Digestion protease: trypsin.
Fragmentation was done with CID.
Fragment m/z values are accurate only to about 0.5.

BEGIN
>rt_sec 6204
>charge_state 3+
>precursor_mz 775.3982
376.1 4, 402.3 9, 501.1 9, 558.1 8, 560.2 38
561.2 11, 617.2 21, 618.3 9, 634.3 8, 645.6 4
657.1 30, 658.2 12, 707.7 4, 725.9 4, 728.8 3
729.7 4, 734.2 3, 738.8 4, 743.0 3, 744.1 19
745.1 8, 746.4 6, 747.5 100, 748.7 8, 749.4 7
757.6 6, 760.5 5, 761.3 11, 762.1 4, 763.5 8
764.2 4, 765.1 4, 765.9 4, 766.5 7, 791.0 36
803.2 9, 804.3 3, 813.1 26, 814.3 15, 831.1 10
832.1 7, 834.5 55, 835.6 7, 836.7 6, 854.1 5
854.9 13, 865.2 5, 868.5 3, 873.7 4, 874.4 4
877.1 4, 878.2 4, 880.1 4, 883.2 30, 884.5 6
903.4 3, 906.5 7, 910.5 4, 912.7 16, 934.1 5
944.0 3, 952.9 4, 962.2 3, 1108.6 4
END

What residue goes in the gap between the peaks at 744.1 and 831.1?
The peaks are 87.0 apart, matching serine (S) with residue mass 87.0.

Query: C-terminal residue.
K (lysine).

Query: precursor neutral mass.
Take the m/z, subtract 1.00728, multiply what remains by 3, and you get 2323.173 Da.

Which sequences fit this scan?
(+42.01)-MDLVGVSSPEPGPAAAWGPSK(+229.16)
Confidence in the match: secure, 99%

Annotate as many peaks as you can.
376.1 y1+, 501.1 b4+, 558.1 b5+, 560.2 y3+, 561.2 y3+ M+1, 617.2 y4+, 618.3 y4+ M+1, 634.3 y11++, 657.1 b6+, 658.2 b6+ M+1, 744.1 b7+, 745.1 b7+ M+1, 747.5 y13++, 761.3 b16++, 791.0 y14++, 803.2 y5+, 804.3 y5+ M+1, 813.1 b8-H2O+, 831.1 b8+, 834.5 y15++, 854.9 b17++, 874.4 y6+, 883.2 b18++, 912.7 y17++

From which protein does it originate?
Serine/threonine-protein kinase RIO3 (Riok3, Q9DBU3), residues 1 to 21.

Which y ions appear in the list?
y1, y3, y4, y5, y6, y11, y13, y14, y15 and y17.